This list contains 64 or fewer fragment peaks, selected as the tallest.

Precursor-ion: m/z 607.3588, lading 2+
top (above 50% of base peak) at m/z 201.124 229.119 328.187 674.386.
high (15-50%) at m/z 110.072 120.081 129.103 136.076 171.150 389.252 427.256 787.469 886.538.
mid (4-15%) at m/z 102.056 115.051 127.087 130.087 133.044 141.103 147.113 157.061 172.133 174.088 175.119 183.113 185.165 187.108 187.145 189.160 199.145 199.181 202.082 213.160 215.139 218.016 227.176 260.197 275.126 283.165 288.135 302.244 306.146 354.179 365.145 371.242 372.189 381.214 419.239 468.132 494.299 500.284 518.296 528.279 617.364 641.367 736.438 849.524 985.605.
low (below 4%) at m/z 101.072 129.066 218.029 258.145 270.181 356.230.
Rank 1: DIVVLGVEK[+114.0429]K
ID confidence: 90%
Modifications: a diglycine remnant of ubiquitin on K9 | Molecular formula: C54H96N14O17 | Mass error: -3.9 ppm | Share of listed intensity explained: 67% | Bonds covered: 8 of 9 | Protein's organism: Homo sapiens | Order taken from the database: D1-I2
Ion assignments: {"imm E": 102.06, "y1-H2O": 129.10, "y1-NH3": 130.09, "y1": 147.11, "int. VV-CO": 171.15, "int. IV-CO": 185.17, "int. VV": 199.15, "a2": 201.12, "int. IV": 213.16, "b2": 229.12, "int. VLG": 270.18, "b3": 328.19, "int. EK[+114.0429]-H2O": 354.18, "y2-H2O": 371.24, "int. EK[+114.0429]": 372.19, "y2": 389.25, "b4": 427.26, "y3-H2O": 500.28, "y3": 518.30, "int. GVEK[+114.0429]": 528.28, "y4": 617.36, "y5": 674.39, "y6": 787.47, "y7": 886.54, "y8": 985.61}

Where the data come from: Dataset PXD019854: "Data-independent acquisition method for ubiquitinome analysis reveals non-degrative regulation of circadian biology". Taxonomy: Homo sapiens. Experimental condition: strain: U2OS; material: cells; treatment: MG132 (proteasome inhibitor); dose: 10 µM; time: 4 h; medium: DMEM with 10% fetal bovine serum; extract: diGly (K-ε-GG) antibody enrichment; fraction: pool P1. Protein digestion was performed with trypsin. The measurements used Q Exactive as the mass spectrometer and HCD for fragmentation.